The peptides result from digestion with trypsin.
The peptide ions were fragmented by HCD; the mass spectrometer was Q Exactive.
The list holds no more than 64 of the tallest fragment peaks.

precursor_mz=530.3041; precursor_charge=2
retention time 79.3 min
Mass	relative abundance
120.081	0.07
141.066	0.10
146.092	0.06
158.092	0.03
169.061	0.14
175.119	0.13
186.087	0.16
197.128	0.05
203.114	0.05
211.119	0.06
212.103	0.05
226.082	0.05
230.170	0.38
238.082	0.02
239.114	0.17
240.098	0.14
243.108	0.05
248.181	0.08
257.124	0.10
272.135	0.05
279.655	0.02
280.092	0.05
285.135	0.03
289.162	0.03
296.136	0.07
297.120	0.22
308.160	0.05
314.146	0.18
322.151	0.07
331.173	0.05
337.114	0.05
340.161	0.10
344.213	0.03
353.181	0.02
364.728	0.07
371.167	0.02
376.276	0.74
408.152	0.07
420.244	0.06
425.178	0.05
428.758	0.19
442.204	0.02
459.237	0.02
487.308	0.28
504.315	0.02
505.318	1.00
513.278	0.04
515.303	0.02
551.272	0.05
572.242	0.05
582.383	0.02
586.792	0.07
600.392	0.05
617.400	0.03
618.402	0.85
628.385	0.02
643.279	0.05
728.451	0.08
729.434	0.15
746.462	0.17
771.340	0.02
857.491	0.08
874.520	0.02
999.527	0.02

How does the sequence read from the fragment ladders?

The precursor at m/z 530.3041 with charge 2+ has a neutral mass of 1058.594 Da.

We read the y series from the C-terminus, starting from water plus a proton (19.018):
y1 376.276: +357.258 = K(+229.16)
y2 505.318: +129.042 = E
y3 618.402: +113.084 = L/I
y4 746.462: +128.060 = Q
y5 874.520: +128.058 = Q
Last y ion to MH+: 185.08 = a gap consistent with A + N, or G + Q

b ions: N-terminus first, starting mass one proton (1.007):
b2 186.087: +185.080 = a gap consistent with A + N, or G + Q
b3 314.146: +128.059 = Q
b4 442.204: +128.058 = Q
Spacing between the final b ion and MH+ minus water: 599.39 = an unassigned stretch

Together the steps give <185.080>QQLEK[TMT6plex], with each open stretch written as its mass. Any L could be I.

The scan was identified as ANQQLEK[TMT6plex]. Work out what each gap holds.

185.080: AN, 185.080 by calculation
Its calculated mass is 1058.592 Da, and the precursor gives 1058.594.

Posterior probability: 99%
Peak assignments:
376.276  y1
505.318  y2
618.402  y3
746.462  y4
874.520  y5
186.087  b2
314.146  b3
442.204  b4
487.308  y2-H2O
600.392  y3-H2O
728.451  y4-H2O
729.434  y4-NH3
364.728  y4-H2O 2+
857.491  y5-NH3
428.758  y5-H2O 2+
169.061  b2-NH3
296.136  b3-H2O
297.120  b3-NH3
425.178  b4-NH3
158.092  a2
243.108  internal NQ
257.124  internal QQ
371.167  internal NQQ
230.170  tag ion